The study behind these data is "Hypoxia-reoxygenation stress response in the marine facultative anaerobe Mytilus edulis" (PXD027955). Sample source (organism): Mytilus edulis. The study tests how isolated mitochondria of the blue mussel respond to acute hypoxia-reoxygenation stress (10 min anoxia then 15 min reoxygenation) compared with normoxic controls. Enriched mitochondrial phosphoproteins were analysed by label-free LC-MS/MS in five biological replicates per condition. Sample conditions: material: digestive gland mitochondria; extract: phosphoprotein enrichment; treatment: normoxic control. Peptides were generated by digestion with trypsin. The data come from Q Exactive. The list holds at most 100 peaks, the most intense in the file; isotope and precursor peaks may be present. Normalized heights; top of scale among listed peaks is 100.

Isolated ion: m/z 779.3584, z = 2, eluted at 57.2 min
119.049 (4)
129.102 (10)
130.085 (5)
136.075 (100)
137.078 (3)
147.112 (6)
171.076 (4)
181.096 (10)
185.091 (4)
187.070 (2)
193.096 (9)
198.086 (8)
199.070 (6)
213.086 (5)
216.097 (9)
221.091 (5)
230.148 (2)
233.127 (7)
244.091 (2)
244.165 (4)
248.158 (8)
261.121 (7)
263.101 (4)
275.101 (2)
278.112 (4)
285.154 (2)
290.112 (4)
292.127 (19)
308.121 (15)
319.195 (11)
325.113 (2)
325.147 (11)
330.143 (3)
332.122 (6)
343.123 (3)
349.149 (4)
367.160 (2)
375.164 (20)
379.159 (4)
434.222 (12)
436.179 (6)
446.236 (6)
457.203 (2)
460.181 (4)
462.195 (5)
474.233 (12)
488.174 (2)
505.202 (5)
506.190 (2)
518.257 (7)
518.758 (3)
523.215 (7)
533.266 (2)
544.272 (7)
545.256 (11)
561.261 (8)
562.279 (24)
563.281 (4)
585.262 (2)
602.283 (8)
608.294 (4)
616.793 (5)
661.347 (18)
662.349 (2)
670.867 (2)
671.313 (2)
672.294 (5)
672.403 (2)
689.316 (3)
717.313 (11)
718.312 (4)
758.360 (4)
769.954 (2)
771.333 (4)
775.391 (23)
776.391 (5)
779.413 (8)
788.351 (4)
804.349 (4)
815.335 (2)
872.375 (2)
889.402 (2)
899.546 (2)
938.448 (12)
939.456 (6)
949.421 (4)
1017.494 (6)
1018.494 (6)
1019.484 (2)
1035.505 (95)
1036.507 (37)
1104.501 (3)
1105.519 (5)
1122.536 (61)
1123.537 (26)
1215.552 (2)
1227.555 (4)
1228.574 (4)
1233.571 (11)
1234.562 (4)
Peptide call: SGYQSPYNVQDATK
Reliability: 99%
PTMs: none | Calculated mass: 1556.7107 Da | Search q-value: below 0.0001 | Organism: Mytilus edulis | Observed mass: 1556.702 Da | Order taken from the database: S1-Y3
Ion assignments:
| m/z | ion |
|---|---|
| 147.11 | y1 |
| 248.16 | y2 |
| 319.20 | y3 |
| 434.22 | y4 |
| 562.28 | y5 |
| 661.35 | y6 |
| 775.39 | y7 |
| 938.45 | y8 |
| 1035.51 | y9 |
| 518.26 | y9^2 |
| 1122.54 | y10 |
| 308.12 | b3 |
| 436.18 | b4 |
| 523.22 | b5 |
| 129.10 | y1-H2O |
| 130.09 | y1-NH3 |
| 230.15 | y2-H2O |
| 544.27 | y5-H2O |
| 545.26 | y5-NH3 |
| 758.36 | y7-NH3 |
| 1017.49 | y9-H2O |
| 1233.57 | y11-NH3 |
| 616.79 | y11-H2O^2 |
| 290.11 | b3-H2O |
| 505.20 | b5-H2O |
| 506.19 | b5-NH3 |
| 185.09 | internal SP |
| 187.07 | internal DA |
| 193.10 | internal GY-CO |
| 198.09 | internal QS-H2O |
| 216.10 | internal QS |
| 221.09 | internal GY |
| 233.13 | internal PY-CO |
| 244.09 | internal QD |
| 261.12 | internal PY |
| 278.11 | internal YN |
| 292.13 | internal YQ |
| 349.15 | internal GYQ |
| 375.16 | internal PYN |
| 379.16 | internal YQS |
| 457.20 | internal NVQD |
| 462.20 | internal SPYN |
| 474.23 | internal PYNV |
| 717.31 | internal PYNVQD |
| 136.08 | immonium Y |
| 137.08 | immonium Y iso1 |
| 518.76 | y9^2 iso1 |
| 563.28 | y5 iso1 |
| 662.35 | y6 iso1 |
| 718.31 | internal PYNVQD iso1 |
| 776.39 | y7 iso1 |
| 939.46 | y8 iso1 |
| 1018.49 | y9-H2O iso1 |
| 1036.51 | y9 iso1 |
| 1123.54 | y10 iso1 |